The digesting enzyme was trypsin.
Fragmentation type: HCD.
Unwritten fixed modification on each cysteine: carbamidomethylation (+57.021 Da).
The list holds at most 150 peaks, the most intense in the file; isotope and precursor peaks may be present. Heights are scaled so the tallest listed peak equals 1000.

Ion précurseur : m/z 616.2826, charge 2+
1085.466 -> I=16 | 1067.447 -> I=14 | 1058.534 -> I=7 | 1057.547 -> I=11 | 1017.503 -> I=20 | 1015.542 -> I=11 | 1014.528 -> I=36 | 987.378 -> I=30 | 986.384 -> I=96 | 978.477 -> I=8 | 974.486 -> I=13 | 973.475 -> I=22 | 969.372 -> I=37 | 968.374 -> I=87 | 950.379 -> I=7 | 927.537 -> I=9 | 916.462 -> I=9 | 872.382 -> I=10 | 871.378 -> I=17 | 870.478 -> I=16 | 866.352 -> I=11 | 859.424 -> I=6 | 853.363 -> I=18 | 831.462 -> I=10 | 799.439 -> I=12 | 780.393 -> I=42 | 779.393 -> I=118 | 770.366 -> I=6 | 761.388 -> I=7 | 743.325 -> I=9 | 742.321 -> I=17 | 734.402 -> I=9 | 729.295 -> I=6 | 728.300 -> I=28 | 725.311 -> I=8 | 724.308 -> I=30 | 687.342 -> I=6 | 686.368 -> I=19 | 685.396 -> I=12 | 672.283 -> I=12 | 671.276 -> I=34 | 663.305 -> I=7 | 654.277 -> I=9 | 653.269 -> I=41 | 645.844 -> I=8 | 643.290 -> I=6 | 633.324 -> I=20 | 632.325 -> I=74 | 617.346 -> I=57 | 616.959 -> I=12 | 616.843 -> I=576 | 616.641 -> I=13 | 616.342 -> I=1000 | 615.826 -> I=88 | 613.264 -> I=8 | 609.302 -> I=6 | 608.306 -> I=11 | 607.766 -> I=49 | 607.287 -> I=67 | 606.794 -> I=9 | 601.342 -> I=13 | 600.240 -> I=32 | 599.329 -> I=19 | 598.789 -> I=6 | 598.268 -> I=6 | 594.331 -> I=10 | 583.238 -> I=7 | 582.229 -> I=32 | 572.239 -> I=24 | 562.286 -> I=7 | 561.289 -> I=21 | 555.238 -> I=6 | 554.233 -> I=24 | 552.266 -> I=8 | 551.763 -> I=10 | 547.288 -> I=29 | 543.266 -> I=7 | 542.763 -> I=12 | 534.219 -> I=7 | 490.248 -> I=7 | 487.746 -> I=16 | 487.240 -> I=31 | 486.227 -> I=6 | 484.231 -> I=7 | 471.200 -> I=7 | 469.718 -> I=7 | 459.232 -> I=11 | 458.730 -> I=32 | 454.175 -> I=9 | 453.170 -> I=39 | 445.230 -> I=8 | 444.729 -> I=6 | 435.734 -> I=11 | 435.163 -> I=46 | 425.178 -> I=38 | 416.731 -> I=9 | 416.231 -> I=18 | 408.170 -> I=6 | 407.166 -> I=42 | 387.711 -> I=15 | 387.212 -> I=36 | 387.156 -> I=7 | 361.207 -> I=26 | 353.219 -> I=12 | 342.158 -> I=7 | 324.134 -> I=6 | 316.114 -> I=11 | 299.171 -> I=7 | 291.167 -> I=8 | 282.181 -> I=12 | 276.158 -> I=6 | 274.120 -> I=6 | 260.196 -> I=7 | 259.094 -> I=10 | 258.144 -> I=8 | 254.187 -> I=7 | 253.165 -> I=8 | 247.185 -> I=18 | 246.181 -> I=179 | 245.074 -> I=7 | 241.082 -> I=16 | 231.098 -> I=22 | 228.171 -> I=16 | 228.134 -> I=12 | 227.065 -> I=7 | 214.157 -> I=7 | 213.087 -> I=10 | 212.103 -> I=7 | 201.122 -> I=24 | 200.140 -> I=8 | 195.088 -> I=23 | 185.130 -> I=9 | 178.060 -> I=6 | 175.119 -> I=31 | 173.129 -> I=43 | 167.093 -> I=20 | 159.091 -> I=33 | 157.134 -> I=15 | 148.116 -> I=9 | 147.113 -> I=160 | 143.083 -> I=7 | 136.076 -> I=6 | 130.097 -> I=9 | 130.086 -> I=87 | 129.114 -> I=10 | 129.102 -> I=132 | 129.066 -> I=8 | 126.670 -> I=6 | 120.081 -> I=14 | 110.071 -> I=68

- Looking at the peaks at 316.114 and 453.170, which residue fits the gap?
  The interval measures 137.056 and matches histidine (H), residue mass 137.059.

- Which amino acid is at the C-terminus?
  It is lysine (K).

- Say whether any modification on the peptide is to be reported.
  No modification to report.

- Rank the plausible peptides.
  EEGHFAAEDVK (confidence 0.99)

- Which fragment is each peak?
  y(2) at 246.181 | y(1) at 147.113 | y(1)-18 at 129.102 | y(7) at 779.393 | b(9) at 986.384 | y(1)-17 at 130.086 | b(9)-18 at 968.374 | y(6) at 632.325 | immonium H at 110.071 | p-18^2+ at 607.287 | p-17^2+ at 607.766 | b(4)-18 at 435.163 | y(7) M+1 at 780.393 | b(6)-18 at 653.269 | b(4) at 453.170 | a(4) at 425.178 | b(9)-18 M+1 at 969.372 | b(6) at 671.276 | b(5) at 600.240 | b(5)-18 at 582.229 | y(8)^2+ at 458.730 | y(9)^2+ at 487.240 | b(7)-18 at 724.308 | y(3) at 361.207 | internal GH at 195.088 | y(9) at 973.475 | a(2) at 231.098 | y(5) at 561.289 | internal GH-28 at 167.093 | y(6) M+1 at 633.324 | y(2) M+1 at 247.185 | b(7) at 742.321 | b(2)-18 at 241.082 | b(10) at 1085.466 | y(2)-18 at 228.171 | y(9)^2+ M+1 at 487.746 | b(10)-18 at 1067.447 | immonium F at 120.081 | y(9) M+1 at 974.486 | b(6) M+1 at 672.283 | y(10)-18^2+ at 542.763 | b(3) at 316.114 | y(8)^2+ M+1 at 459.232 | y(10)^2+ at 551.763 | b(2) at 259.094 | b(7) M+1 at 743.325 | b(6)-18 M+1 at 654.277 | y(8) at 916.462 | y(1) M+1 at 148.116 | b(4) M+1 at 454.175 | y(10)^2+ M+1 at 552.266 | b(7)-18 M+1 at 725.311 | y(10)-18^2+ M+1 at 543.266 | y(4) at 490.248 | b(10)-18^2+ at 534.219 | internal AA at 143.083 | b(5)-18 M+1 at 583.238 | internal GHF at 342.158 | y(7)-18 at 761.388 | internal EGHF at 471.200

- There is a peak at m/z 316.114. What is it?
  The identity of the m/z 316.114 peak is b(3): the first 3 residues (EEG), charge 1+.

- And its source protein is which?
  Spectrin alpha chain, non-erythrocytic 1 (SPTAN1, Q13813, Homo sapiens), residues 852 to 862 (shared; other genes: 1).

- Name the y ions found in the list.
  y1, y2, y3, y4, y5, y6, y7, y8, y9 and y10.